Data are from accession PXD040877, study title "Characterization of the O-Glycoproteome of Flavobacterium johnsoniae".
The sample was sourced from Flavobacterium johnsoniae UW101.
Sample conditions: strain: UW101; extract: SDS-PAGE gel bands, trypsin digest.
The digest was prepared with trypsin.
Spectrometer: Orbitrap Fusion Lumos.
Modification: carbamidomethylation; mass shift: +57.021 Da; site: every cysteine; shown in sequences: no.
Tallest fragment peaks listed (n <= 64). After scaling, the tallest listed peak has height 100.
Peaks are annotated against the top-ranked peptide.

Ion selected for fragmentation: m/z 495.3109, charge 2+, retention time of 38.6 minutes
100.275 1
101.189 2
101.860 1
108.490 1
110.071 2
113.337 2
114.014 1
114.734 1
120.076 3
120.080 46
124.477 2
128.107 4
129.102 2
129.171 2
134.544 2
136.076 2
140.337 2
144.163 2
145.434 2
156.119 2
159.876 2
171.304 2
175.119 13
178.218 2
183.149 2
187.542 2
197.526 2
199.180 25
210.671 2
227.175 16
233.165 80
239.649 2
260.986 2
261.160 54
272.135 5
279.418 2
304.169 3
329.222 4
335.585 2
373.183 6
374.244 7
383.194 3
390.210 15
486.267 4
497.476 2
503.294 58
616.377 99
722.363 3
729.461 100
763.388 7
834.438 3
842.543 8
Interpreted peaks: 175.119: y1; 390.210: y3; 503.294: y4; 616.377: y5; 729.461: y6; 842.543: y7; 261.160: b2; 374.244: b3; 272.135: y2-NH3; 373.183: y3-NH3; 486.267: y4-NH3; 233.165: a2; 199.180: int(LI-CO); 227.175: int(LI); 120.080: imm F
Sequence: FLIILTNR
How sure: near certain, 99%
Alternatives: -
Modifications: none; Elemental formula: C47H80N12O11; Error: +0.3 ppm; Explained intensity: 86%; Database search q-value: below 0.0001; From protein: Beta-lactamase (Fjoh_4807, A5FAG4); Residues: 402-409; Precursor neutral mass: 988.607 Da; Residues the ladder does not order: T6-N7